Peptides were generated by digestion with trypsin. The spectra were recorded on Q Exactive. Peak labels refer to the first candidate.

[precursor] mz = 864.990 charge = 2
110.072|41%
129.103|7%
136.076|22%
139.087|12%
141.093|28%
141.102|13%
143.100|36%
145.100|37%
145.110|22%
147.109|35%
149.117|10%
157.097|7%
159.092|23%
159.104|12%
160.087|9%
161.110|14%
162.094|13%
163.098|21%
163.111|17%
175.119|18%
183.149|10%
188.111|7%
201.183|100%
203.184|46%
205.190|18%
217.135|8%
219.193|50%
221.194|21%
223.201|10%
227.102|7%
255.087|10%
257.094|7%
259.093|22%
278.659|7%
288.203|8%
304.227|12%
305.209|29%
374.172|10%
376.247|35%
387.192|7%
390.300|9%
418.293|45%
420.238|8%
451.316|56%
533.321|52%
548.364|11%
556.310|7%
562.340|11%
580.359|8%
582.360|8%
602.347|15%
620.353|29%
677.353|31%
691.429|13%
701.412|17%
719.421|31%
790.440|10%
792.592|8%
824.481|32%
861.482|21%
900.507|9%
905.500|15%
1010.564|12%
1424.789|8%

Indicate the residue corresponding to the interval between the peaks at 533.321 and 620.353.
Delta = 87.032; match: serine (S) (residue mass 87.032).

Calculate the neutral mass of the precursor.
1727.965 Da [(m/z − 1.00728) × 2].

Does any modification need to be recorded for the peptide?
Yes. Reportable: an iTRAQ 8-plex tag on the N-terminus and an iTRAQ 8-plex tag on K9.

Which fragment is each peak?
451.316 [y1]; 533.321 [b2]; 418.293 [b1]; 824.481 [y4]; 719.421 [b4]; 305.209 [intact tag]; 620.353 [b3]; 159.092 [W immonium]; 701.412 [b4-H2O]; 602.347 [b3-H2O]; 905.500 [b5]; 691.429 [a4]; 1010.564 [y5]; 374.172 [int(PFE)]; 390.300 [a1]; 580.359 [y2]

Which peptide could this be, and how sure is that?
- (itraq8)-IDSVWPFEK(itraq8) (prob. 0.99)

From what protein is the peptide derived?
Synaptic vesicle membrane protein VAT-1 homolog (VAT1, Q99536), residues 358 to 366.

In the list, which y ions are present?
y1, y2, y4 and y5.

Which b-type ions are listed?
b1, b2, b3, b4 and b5.